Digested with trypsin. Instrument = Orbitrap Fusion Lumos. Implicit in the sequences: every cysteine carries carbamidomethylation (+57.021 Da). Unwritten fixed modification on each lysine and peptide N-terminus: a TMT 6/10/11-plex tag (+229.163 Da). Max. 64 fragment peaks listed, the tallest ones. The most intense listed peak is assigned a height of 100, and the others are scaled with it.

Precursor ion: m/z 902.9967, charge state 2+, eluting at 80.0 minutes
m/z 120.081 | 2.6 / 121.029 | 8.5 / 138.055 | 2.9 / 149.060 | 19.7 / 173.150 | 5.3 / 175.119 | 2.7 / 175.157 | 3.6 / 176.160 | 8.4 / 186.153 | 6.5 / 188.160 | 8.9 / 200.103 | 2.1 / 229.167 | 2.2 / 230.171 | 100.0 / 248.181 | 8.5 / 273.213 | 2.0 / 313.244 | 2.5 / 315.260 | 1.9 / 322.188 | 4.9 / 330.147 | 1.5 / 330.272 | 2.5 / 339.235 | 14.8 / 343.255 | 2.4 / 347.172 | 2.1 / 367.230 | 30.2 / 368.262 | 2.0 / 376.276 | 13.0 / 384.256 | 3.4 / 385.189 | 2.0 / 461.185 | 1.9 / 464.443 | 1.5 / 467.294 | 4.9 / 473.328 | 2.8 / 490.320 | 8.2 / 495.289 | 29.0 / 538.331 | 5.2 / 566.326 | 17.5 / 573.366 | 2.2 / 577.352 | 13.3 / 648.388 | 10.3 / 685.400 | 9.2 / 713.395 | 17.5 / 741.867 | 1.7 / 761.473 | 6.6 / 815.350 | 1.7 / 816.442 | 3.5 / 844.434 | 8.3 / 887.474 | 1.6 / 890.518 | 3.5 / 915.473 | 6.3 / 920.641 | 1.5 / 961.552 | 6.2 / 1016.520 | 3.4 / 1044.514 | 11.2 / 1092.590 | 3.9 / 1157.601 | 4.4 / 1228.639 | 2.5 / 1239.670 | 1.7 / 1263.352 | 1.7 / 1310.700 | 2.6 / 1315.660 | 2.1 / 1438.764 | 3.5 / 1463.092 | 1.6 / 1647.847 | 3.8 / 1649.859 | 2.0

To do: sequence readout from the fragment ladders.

The precursor m/z of 902.9967 at charge 2+ translates to a neutral mass of 1803.979 Da.

y series (read from the C-terminus; start 19.018, water plus a proton):
y1 376.276: +357.258 = K(+229.16)
y2 490.320: +114.044 = N
y3 577.352: +87.032 = S
y4 648.388: +71.036 = A
y5 761.473: +113.085 = L/I
y6 890.518: +129.045 = E
y7 961.552: +71.034 = A
y8 1092.590: +131.038 = M
y9 1239.670: +147.080 = F
y10 1310.700: +71.030 = A
y11 1438.764: +128.064 = Q
Between the last y ion and the whole peptide (MH+): 366.22 = H with the terminal +229.16

Stepping through the b ions from the N-terminus, beginning from a proton (1.007):
b1 367.230: +366.223 = H with the terminal +229.16
b2 495.289: +128.059 = Q
b3 566.326: +71.037 = A
b4 713.395: +147.069 = F
b5 844.434: +131.039 = M
b6 915.473: +71.039 = A
b7 1044.514: +129.041 = E
b8 1157.601: +113.087 = L/I
b9 1228.639: +71.038 = A
b10 1315.660: +87.021 = S
From the end of the b ladder to the whole peptide (MH+, less water): 471.32 = a gap, perhaps K(+229.16) + N

Match: HQAFMAELASNK, calculated mass 1803.971 Da. The steps do not tell L from I, so the letters chosen there are not shown by the ladders.

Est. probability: 0.99
Annotation: 120.08 immonium F | 200.10 internal QA | 230.17 tag ion | 339.24 a1 | 347.17 internal QAF | 367.23 b1 | 376.28 y1 | 467.29 a2 | 490.32 y2 | 495.29 b2 | 538.33 a3 | 566.33 b3 | 577.35 y3 | 648.39 y4 | 685.40 a4 | 713.40 b4 | 761.47 y5 | 816.44 a5 | 844.43 b5 | 887.47 a6 | 890.52 y6 | 915.47 b6 | 961.55 y7 | 1016.52 a7 | 1044.51 b7 | 1092.59 y8 | 1157.60 b8 | 1228.64 b9 | 1239.67 y9 | 1310.70 y10 | 1315.66 b10 | 1438.76 y11